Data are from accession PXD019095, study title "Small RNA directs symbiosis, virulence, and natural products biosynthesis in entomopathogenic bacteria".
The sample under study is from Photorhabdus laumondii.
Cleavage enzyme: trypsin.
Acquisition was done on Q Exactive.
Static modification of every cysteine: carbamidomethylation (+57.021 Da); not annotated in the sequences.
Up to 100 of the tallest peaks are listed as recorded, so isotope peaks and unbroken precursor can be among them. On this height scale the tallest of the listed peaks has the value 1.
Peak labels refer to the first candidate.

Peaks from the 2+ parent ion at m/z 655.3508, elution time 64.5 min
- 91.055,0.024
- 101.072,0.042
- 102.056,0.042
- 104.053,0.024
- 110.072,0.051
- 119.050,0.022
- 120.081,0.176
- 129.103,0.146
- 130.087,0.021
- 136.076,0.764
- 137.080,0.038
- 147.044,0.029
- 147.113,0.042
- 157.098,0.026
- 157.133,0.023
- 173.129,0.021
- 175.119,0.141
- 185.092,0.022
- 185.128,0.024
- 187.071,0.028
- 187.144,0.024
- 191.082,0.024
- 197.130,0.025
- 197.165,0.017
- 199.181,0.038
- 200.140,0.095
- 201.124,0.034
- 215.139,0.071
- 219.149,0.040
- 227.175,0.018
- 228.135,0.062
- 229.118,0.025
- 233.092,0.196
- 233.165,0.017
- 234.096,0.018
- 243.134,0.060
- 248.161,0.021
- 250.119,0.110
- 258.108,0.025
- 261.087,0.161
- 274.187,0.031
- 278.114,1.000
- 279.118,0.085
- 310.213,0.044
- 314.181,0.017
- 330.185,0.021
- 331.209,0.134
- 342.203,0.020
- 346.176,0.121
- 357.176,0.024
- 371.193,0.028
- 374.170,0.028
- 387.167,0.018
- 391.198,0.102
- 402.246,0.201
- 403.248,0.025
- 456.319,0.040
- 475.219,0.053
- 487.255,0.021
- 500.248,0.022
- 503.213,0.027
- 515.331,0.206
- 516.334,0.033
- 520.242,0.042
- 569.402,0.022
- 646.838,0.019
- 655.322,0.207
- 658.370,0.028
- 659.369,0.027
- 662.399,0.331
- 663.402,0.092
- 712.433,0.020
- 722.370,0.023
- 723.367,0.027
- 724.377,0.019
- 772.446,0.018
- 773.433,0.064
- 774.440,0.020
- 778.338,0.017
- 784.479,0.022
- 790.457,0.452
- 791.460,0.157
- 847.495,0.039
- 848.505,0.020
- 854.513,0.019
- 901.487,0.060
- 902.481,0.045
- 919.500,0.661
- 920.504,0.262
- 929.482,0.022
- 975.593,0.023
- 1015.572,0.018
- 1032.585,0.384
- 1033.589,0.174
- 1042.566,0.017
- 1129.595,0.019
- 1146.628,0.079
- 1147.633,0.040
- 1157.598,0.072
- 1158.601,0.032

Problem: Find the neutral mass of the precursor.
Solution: 1308.687 Da, which is the difference m/z − 1.00728 multiplied by 2.

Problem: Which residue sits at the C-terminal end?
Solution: Arginine (R)

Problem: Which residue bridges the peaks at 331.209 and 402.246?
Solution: Difference 71.037, in line with alanine (A) (residue mass 71.037).

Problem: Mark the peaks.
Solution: 101.072 = immonium Q, 102.056 = immonium E, 120.081 = immonium F, 129.103 = int GV-CO, 136.076 = immonium Y, 137.080 = immonium Y 13C, 157.098 = int GV, 157.133 = int LA-CO, 175.119 = y(1), 185.128 = int LA, 200.140 = int NI-CO, 215.139 = int IE-CO, 228.135 = int NI, 243.134 = int IE, 250.119 = a(2), 258.108 = int EQ, 261.087 = b(2)-NH3, 274.187 = y(2), 278.114 = b(2), 279.118 = b(2) 13C, 314.181 = y(3)-NH3, 331.209 = y(3), 357.176 = int NIE, 371.193 = int IEQ, 374.170 = b(3)-NH3, 391.198 = b(3), 402.246 = y(4), 403.248 = y(4) 13C, 503.213 = b(4)-NH3, 515.331 = y(5), 516.334 = y(5) 13C, 520.242 = b(4), 646.838 = precursor-NH3 2+, 662.399 = y(6), 663.402 = y(6) 13C, 773.433 = y(7)-NH3, 774.440 = y(7)-NH3 13C, 778.338 = b(6)-NH3, 790.457 = y(7), 791.460 = y(7) 13C, 901.487 = y(8)-H2O, 902.481 = y(8)-H2O 13C, 919.500 = y(8), 920.504 = y(8) 13C, 1032.585 = y(9), 1033.589 = y(9) 13C, 1129.595 = y(10)-NH3, 1146.628 = y(10), 1147.633 = y(10) 13C

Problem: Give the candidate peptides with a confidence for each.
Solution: YNIEQFLAGVR, probability 99%